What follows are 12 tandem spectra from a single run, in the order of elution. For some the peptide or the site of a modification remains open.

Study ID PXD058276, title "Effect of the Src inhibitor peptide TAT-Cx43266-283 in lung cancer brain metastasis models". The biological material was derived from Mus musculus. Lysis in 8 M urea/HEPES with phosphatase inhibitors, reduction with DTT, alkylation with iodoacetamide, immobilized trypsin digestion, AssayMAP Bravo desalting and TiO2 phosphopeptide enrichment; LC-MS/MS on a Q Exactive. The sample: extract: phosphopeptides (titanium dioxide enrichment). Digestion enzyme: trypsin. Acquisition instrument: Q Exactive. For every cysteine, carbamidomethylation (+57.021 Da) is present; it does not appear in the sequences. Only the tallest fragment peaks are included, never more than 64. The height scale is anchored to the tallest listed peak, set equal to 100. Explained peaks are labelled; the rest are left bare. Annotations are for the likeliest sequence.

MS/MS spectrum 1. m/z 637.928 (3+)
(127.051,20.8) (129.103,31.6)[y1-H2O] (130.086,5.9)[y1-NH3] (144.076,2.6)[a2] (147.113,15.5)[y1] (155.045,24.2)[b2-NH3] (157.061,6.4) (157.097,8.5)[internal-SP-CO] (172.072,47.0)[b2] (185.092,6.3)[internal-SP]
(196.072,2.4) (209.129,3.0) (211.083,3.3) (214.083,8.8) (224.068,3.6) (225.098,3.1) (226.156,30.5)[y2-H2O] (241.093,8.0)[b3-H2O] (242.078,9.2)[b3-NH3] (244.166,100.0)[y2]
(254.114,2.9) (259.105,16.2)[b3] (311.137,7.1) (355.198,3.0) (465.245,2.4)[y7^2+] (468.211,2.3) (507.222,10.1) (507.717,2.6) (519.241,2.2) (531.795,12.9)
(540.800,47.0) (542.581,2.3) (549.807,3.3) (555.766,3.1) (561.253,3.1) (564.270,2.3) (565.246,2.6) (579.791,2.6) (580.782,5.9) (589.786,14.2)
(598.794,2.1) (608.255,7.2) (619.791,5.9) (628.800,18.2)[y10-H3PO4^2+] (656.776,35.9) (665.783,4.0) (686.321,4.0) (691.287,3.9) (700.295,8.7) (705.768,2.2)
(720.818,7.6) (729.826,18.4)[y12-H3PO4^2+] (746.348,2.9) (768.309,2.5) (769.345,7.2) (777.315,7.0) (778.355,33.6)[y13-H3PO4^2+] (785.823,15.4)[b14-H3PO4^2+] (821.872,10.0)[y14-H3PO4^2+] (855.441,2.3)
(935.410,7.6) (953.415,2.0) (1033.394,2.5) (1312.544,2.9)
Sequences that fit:
- GNSPSDES[Phospho]EERERDPK 99%
Matched intensity: 57%; Species: Mus musculus

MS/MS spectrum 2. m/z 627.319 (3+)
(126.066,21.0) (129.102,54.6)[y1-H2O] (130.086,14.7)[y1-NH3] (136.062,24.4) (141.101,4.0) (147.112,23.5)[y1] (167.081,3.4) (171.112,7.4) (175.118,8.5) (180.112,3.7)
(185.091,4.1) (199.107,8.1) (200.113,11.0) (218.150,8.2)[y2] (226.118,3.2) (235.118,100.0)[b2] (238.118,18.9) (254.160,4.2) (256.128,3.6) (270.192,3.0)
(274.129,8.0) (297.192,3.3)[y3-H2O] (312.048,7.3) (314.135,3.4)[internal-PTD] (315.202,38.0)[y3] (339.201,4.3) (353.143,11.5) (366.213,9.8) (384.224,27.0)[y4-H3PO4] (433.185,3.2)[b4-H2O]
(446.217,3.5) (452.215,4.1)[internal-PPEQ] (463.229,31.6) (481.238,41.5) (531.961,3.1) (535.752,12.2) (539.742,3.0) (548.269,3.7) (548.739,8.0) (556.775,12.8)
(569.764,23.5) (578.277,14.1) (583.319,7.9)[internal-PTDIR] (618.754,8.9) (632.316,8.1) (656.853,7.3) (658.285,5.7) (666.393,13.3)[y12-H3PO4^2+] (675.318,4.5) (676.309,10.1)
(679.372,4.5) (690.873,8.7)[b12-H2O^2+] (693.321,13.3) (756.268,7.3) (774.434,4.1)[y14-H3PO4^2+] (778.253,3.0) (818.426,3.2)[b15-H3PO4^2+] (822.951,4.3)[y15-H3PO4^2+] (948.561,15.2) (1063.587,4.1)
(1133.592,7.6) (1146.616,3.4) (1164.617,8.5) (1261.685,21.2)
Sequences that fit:
- HPTDIRPPEQVKS[Phospho]PAK 90%
Matched intensity: 41%; Species: Mus musculus

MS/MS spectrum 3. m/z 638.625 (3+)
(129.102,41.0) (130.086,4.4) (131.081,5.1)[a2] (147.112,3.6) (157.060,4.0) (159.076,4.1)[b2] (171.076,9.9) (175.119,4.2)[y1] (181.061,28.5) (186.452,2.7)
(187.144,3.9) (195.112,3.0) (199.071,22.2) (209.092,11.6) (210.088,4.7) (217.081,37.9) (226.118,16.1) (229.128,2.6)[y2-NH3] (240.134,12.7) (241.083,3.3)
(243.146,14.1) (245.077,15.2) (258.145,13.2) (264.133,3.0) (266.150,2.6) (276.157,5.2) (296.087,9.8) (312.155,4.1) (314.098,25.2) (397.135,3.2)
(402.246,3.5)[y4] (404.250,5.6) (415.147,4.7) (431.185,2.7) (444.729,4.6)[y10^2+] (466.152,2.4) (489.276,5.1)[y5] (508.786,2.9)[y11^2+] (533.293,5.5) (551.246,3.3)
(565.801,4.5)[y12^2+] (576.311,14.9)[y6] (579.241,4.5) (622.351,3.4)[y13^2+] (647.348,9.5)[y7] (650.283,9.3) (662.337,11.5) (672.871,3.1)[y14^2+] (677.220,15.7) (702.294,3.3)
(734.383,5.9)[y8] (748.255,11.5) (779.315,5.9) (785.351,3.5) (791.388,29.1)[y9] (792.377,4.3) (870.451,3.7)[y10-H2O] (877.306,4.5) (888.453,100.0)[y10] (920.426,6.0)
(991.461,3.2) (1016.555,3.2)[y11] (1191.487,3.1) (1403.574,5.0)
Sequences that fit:
- ASS[Phospho]EDTLNKPGSASSGVAR 85%
- AS[Phospho]SEDTLNKPGSASSGVAR 5%
Matched intensity: 33%; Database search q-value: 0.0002; Species: Mus musculus

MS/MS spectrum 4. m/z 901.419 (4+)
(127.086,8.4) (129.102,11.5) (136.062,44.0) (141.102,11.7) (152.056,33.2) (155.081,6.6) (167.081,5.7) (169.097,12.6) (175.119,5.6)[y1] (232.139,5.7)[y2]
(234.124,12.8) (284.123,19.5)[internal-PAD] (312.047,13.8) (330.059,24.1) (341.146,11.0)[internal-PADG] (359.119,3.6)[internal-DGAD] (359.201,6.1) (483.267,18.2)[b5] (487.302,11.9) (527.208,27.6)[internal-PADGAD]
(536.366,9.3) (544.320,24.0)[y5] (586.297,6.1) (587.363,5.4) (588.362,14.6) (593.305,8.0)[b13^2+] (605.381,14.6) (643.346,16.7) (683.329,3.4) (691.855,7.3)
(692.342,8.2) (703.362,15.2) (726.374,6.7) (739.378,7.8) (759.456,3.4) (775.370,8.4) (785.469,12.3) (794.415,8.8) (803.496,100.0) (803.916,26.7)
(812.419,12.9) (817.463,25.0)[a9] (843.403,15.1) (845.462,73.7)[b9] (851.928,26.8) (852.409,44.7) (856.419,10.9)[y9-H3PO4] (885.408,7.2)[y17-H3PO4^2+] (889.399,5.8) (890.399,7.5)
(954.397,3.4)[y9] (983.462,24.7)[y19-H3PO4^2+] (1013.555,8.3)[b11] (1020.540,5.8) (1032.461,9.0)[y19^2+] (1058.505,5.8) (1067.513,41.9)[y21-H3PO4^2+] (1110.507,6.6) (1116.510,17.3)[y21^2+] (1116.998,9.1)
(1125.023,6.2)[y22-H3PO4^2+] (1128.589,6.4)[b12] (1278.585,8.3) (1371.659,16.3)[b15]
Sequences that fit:
- ASAPRPPPAPADGADPAPVEESEARPDGEGS[Phospho]PSKGR 85%
Matched intensity: 37%; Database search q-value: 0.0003; Species: Mus musculus

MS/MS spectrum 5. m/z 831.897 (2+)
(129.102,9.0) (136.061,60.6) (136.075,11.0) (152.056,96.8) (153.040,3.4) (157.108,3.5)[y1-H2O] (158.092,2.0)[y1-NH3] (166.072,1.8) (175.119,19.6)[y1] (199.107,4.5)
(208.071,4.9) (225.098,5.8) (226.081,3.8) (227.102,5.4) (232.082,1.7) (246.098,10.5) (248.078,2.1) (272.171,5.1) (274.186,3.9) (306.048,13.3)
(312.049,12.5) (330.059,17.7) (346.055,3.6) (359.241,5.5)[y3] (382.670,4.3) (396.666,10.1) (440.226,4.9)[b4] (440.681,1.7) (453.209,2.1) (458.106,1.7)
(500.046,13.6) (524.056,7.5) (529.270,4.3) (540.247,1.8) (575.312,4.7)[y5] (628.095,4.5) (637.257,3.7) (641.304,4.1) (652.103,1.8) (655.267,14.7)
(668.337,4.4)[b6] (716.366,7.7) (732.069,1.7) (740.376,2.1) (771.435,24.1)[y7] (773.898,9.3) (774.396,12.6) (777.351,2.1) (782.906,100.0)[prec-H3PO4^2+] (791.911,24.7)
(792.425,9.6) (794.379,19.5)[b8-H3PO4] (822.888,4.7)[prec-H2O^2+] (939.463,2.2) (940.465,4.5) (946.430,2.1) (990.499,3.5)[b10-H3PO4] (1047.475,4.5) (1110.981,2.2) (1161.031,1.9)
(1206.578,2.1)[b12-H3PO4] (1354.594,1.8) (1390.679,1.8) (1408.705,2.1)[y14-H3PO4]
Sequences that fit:
- RGPEVEGS[Phospho]PVSEALR 99%
Matched intensity: 31%; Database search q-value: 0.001; Species: Mus musculus

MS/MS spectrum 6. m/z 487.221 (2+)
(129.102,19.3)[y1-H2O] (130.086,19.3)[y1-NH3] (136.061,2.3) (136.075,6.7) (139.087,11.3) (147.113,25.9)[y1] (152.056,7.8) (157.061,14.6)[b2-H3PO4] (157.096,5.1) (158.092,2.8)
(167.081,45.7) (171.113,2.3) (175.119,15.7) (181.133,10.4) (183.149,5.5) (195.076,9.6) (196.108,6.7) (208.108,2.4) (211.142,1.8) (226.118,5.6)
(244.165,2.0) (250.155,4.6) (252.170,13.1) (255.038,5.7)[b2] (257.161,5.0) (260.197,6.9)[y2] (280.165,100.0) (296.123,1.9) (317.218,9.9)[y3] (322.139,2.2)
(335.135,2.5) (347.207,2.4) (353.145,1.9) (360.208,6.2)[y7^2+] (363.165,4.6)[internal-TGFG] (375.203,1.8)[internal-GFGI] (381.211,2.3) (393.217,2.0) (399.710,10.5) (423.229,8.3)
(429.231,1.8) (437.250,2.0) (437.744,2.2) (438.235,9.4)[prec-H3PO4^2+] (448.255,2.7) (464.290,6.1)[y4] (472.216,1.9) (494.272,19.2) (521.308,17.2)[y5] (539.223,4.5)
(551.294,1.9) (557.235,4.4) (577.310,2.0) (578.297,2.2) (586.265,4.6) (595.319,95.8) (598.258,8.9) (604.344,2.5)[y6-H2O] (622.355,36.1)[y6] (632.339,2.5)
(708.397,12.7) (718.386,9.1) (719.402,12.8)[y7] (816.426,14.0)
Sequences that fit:
- SS[Phospho]PTGFGIK 75%
- S[Phospho]SPTGFGIK 25%
Species: Mus musculus

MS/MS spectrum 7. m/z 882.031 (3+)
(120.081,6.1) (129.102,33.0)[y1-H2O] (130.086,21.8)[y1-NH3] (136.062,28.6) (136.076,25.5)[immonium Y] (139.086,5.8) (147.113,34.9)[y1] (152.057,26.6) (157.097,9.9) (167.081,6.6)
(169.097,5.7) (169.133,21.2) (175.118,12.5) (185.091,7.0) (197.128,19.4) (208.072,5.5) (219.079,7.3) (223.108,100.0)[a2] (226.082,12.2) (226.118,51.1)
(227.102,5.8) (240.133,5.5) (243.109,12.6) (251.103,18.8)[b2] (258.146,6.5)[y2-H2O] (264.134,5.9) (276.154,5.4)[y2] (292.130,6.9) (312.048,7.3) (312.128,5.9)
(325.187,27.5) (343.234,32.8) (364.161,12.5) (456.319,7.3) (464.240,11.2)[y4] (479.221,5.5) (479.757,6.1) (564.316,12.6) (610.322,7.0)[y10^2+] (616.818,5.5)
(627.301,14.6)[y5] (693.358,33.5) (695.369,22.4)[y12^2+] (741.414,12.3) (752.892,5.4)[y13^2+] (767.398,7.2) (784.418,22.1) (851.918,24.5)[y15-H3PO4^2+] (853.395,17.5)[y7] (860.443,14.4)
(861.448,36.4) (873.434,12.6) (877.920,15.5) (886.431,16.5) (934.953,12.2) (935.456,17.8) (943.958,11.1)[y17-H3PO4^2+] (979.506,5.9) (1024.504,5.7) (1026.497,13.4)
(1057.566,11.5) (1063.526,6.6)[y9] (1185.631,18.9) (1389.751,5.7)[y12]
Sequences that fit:
- SYQNS[Phospho]PSS[Phospho]EDGIRPLPEYSTEK 90%
- SYQNS[Phospho]PS[Phospho]SEDGIRPLPEYSTEK 10%
Matched intensity: 37%; Species: Mus musculus

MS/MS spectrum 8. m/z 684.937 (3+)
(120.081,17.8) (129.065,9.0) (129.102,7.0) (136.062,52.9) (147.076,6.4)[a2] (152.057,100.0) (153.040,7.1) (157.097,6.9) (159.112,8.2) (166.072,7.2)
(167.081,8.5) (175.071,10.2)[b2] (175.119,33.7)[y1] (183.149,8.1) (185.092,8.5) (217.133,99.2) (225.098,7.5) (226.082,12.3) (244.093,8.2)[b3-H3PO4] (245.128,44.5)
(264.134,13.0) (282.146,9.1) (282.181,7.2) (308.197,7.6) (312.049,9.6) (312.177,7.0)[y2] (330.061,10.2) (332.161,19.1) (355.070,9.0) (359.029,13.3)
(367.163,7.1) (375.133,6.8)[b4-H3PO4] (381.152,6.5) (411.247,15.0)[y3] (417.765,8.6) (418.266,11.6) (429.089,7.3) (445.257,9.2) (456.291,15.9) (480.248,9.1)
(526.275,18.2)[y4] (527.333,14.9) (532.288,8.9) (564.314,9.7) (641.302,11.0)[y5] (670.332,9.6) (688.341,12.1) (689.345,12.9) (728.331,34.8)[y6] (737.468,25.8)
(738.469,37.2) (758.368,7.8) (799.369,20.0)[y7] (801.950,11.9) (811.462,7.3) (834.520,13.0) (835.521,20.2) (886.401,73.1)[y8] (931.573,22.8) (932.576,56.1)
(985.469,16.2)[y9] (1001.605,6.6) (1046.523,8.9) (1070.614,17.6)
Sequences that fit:
- SSS[Phospho]MS[Phospho]SIDLVSASDDVHR 30%
- SSS[Phospho]MSS[Phospho]IDLVSASDDVHR 30%
- SSSMS[Phospho]S[Phospho]IDLVSASDDVHR 20%
Species: Mus musculus

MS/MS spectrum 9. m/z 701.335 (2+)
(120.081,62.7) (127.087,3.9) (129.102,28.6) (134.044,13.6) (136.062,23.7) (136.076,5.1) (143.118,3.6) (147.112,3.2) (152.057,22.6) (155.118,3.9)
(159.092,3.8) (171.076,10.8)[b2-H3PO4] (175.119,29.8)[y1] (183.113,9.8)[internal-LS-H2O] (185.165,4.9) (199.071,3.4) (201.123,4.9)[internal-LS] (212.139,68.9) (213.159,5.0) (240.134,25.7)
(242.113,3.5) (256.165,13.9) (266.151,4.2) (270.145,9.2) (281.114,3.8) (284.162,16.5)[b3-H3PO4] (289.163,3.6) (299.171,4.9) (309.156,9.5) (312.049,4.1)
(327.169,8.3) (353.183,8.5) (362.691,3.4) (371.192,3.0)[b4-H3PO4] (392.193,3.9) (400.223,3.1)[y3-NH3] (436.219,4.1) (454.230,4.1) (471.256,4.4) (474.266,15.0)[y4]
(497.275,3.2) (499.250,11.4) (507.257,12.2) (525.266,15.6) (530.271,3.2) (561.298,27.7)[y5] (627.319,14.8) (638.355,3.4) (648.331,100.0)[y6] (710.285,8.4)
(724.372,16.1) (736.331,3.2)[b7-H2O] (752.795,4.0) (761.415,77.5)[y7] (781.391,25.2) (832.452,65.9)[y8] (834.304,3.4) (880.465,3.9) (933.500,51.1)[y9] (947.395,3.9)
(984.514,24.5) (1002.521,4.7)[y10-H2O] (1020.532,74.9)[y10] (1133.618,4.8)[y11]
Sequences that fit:
- TS[Phospho]LSTALSSGLER 75%
- T[Phospho]SLSTALSSGLER 20%
Species: Mus musculus

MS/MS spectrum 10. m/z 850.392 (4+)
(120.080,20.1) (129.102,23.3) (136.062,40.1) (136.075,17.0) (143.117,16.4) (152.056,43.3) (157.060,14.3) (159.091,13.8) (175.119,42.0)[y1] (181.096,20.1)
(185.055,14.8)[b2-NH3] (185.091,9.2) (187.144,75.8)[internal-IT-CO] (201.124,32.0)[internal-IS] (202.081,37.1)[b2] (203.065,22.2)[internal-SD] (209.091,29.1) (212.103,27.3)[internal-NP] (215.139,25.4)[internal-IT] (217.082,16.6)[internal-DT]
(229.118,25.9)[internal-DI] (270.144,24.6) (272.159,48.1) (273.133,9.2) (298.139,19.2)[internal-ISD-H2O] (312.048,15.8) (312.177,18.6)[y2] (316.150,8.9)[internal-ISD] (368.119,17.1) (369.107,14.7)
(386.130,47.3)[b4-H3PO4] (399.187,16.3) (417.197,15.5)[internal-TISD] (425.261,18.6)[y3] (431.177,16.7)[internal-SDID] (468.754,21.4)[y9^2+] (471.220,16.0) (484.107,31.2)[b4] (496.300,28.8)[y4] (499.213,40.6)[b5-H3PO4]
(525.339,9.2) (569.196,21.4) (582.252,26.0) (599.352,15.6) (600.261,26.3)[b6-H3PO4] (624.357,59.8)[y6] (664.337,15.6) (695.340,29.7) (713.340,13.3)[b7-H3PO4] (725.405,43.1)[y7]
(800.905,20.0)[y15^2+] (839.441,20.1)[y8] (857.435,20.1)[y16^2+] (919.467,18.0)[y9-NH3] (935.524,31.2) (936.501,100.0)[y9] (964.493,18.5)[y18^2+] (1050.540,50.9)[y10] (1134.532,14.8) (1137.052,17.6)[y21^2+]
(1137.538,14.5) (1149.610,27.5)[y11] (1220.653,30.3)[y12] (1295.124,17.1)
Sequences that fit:
- SNS[Phospho]DITISDIDTEDVLDQHAVNPNTGAALHR 90%
- SNSDITIS[Phospho]DIDTEDVLDQHAVNPNTGAALHR 5%
Matched intensity: 64%; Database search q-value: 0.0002; Species: Mus musculus

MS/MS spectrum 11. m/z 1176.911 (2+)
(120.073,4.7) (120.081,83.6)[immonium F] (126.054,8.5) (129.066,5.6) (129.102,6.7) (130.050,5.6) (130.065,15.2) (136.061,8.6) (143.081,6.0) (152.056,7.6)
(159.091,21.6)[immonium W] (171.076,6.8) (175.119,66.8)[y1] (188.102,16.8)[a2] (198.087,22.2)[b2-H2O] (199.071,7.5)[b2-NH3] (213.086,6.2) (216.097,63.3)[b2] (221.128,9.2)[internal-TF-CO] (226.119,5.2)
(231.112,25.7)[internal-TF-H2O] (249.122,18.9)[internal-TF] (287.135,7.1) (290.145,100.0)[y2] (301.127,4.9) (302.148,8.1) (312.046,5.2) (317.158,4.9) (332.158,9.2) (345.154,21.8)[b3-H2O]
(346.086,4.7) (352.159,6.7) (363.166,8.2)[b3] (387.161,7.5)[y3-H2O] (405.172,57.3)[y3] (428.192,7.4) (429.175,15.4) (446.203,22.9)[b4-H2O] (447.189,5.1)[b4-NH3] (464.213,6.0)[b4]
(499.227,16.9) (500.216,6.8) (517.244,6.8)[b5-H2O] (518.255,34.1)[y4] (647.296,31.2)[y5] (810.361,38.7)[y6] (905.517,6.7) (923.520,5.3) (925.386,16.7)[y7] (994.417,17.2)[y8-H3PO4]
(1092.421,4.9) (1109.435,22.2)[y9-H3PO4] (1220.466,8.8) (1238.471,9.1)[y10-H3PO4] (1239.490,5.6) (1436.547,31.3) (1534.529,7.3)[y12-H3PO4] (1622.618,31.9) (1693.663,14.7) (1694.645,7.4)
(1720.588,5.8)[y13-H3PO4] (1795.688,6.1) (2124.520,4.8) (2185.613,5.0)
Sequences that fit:
- NTFTAWS[Phospho]EEDS[Phospho]DYEIDDR 99%
Matched intensity: 70%; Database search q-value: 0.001; Species: Mus musculus

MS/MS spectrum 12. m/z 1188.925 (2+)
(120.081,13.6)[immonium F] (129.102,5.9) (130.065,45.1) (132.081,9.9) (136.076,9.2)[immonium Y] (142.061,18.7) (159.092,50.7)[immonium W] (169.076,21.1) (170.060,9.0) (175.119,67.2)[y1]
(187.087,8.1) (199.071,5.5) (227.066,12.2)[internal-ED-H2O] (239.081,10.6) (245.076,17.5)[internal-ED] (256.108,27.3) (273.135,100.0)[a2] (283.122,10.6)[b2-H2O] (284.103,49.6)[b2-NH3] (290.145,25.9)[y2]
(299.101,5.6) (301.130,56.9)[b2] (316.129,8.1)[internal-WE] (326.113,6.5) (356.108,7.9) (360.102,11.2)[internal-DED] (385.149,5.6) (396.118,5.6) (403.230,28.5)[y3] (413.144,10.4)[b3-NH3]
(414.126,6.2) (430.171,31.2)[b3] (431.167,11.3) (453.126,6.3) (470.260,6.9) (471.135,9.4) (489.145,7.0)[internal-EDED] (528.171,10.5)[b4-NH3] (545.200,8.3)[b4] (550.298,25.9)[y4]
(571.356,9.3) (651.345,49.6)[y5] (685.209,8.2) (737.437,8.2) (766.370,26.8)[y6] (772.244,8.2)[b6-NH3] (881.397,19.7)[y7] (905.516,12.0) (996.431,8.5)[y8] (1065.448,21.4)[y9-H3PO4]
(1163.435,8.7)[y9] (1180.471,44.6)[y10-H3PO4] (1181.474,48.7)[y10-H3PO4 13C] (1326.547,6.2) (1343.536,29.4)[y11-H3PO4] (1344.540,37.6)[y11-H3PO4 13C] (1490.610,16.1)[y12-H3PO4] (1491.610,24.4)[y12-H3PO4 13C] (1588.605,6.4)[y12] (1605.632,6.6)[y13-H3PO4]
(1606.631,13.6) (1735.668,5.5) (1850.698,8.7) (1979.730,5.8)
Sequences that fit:
- NWEDEDFYDS[Phospho]DDDTFLDR 98%
Matched intensity: 75%; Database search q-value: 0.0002; Species: Mus musculus